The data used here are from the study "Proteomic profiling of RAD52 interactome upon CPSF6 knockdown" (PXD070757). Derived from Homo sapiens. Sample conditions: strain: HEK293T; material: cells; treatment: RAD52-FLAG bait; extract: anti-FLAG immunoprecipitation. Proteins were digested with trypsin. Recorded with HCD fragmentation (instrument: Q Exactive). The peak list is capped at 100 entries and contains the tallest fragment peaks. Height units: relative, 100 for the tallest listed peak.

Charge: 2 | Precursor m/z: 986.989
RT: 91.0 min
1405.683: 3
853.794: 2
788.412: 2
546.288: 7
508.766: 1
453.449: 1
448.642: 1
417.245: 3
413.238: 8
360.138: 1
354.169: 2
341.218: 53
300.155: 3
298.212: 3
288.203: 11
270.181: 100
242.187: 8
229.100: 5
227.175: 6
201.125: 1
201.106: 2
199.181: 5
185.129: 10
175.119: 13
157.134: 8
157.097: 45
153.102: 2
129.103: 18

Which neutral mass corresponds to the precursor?
Neutral mass: 1971.963 Da; formula: (m/z − 1.00728) × 2.

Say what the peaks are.
175.119 y1+ +R | 288.203 y2+ +I | 417.245 y3+ +E | 546.288 y4+ +E | 788.412 y6+ +EI | 157.097 b1+ +(carb)-L | 270.181 b2+ +L | 341.218 b3+ +A | 129.103 a1+ | 242.187 a2+ | 157.134 internal LA-CO | 185.129 internal LA | 201.106 internal PM-CO | 229.100 internal PM | 298.212 internal LAL | 300.155 internal ALD | 360.138 internal PMM | 413.238 internal LALD

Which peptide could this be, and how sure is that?
(carb)-LLALDPMMEQEIEEIR [90%]

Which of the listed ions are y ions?
y1, y2, y3, y4 and y6.

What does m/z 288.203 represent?
What appears at m/z 288.203 is y2+, namely the last 2 residues (IR), charge 1+.

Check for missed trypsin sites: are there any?
No site was missed.

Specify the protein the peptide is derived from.
Serine/threonine-protein kinase 4 (STK4, Q13043), residues 448 to 463.